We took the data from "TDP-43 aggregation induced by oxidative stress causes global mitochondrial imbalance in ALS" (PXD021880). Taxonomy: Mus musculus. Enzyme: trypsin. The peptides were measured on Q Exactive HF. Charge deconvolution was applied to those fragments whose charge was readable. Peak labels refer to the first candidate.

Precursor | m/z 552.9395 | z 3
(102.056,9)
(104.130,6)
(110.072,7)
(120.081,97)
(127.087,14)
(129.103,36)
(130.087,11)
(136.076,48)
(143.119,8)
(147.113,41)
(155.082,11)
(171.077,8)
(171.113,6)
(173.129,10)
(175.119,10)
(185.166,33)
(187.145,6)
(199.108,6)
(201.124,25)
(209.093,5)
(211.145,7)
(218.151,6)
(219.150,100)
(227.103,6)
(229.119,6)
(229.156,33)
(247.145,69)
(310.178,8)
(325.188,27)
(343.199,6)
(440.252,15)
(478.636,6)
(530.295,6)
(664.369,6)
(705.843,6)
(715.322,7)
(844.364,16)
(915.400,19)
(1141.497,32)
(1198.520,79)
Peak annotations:
219.150	a_2
120.081	imm(F)
1198.520	y_11
247.145	b_2
147.113	y_1
129.103	y_1-H2O
1141.497	y_10
915.400	y_8
844.364	y_7
127.087	GP-CO internal
130.087	y_1-NH3
155.082	GP internal
102.056	imm(E)
143.119	LG-CO internal
110.072	imm(H)
715.322	y_6
199.108	PE-CO internal
171.113	LG internal
227.103	PE internal
705.843	y_13++
209.093	PE-H2O internal
Match: VFVLGPEAEAC[Carbamidomethyl]HE[Methyl]GK - 55%
Measured neutral mass: 1655.797 Da